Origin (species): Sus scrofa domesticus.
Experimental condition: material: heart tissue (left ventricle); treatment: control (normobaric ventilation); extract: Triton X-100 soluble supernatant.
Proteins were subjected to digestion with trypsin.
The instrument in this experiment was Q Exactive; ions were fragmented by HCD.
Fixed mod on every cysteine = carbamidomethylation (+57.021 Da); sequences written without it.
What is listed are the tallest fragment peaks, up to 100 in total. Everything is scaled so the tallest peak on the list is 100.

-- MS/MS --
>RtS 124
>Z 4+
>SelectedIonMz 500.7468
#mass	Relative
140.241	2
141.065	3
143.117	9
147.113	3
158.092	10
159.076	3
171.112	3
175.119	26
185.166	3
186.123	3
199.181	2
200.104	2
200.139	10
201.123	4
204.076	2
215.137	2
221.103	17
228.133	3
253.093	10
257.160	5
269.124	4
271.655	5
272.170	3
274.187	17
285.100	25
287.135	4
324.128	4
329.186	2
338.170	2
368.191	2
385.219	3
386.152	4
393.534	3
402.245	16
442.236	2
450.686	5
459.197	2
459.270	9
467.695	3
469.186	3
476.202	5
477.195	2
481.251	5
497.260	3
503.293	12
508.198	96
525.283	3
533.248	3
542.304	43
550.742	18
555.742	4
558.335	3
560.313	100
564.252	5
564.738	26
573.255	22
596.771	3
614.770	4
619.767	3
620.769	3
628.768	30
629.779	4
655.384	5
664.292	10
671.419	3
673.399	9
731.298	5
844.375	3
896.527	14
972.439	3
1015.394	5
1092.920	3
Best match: M[Oxidation]HTTFEHDIQALGTQVR
Match confidence: 0.98
Molecular formula: C85H134N26O28S; Precursor mass error: -0.0 ppm; Share of listed intensity explained: 76%; Backbone bonds with an ion: 12 of 16; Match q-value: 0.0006; Observed mass: 1998.958 Da; Order not fixed by the main ion series: M1-H2, T4-H7
Peak assignments: 141.065: int GT-H2O, 143.117: int LG-CO, 158.092: y1-NH3+, 159.076: int GT, 171.112: int LG, 175.119: y1+, 200.104: int QA, 200.139: int QV-CO, 221.103: b2-CH4SO+, 228.133: int QV, 253.093: int HD, 257.160: y2-NH3+, 269.124: int GTQ-H2O, 271.655: y5-H2O++, 274.187: y2+, 285.100: b2+, 287.135: int GTQ, 385.219: y3-NH3+, 386.152: b3+, 402.245: y3+, 450.686: b7++, 469.186: b4-H2O+, 503.293: y4+, 508.198: b8++, 542.304: y5-H2O+, 555.742: b9-H2O++, 560.313: y5+, 564.738: b9++, 619.767: b10-H2O++, 628.768: b10++, 655.384: y6-H2O+, 664.292: b11++, 673.399: y6+, 1015.394: b8+